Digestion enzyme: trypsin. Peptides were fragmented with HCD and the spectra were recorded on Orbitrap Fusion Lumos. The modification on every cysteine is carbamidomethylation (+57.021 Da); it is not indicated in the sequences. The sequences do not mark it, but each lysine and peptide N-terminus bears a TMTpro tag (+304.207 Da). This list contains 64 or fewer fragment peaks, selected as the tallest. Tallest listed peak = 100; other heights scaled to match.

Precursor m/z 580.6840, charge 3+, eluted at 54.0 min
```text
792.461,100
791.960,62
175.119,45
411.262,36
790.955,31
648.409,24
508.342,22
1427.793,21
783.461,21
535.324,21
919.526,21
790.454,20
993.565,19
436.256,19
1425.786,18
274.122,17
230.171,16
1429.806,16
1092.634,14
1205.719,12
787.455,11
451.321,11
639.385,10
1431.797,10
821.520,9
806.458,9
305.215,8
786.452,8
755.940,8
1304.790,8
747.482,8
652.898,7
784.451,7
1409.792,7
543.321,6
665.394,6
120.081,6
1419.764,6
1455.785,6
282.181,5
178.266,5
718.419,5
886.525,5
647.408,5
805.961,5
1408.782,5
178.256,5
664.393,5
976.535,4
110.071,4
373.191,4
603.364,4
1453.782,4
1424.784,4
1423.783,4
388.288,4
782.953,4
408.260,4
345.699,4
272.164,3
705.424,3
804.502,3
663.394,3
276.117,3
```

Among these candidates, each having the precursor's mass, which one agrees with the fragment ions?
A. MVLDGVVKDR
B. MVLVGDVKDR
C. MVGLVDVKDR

Answer: B (MVLVGDVKDR).

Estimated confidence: 0.99
Marked peaks:
175.119,y1
411.262,y4^2
648.409,b3
783.461,b9^2
535.324,b2
919.526,b6
993.565,y6
436.256,b1
1092.634,y7
1205.719,y8
821.520,y4
305.215,whole tag
1304.790,y9
747.482,b4
652.898,y9^2
647.408,internal DVK
976.535,y6-NH3
603.364,y8^2
408.260,a1
705.424,y3-NH3
804.502,b5